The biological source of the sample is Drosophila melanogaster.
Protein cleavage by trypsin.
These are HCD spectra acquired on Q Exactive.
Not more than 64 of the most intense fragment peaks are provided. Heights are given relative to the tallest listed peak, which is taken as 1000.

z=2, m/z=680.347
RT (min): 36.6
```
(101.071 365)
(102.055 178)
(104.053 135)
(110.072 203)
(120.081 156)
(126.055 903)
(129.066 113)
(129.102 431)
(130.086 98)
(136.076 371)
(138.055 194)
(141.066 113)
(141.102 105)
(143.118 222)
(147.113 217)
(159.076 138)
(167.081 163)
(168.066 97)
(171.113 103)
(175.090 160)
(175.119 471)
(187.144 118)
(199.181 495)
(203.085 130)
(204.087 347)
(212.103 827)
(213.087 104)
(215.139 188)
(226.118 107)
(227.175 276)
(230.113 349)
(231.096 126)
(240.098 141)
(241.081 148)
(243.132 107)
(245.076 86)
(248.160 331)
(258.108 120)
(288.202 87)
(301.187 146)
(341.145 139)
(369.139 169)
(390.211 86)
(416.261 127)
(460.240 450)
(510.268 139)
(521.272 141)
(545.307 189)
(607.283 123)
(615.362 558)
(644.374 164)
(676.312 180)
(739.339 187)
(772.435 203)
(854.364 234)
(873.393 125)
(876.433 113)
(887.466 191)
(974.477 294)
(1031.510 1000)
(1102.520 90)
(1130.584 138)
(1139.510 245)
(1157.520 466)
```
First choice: ASAVGSDQVEQLR
How sure: 99%
Modifications: none | Monoisotopic mass: 1358.6790 Da | Cleavages seen: 11 of 12 | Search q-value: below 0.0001 | Measured neutral mass: 1358.679 Da | Order not fixed by the main ion series: A1-S2
Assigned peaks: [(101.071, "immonium Q"), (102.055, "immonium E"), (141.066, "b2-H2O"), (159.076, "b2"), (175.119, "y1"), (212.103, "b3-H2O"), (230.113, "b3"), (288.202, "y2"), (416.261, "y3"), (545.307, "y4"), (644.374, "y5"), (772.435, "y6"), (887.466, "y7"), (974.477, "y8"), (1031.510, "y9"), (1130.584, "y10")]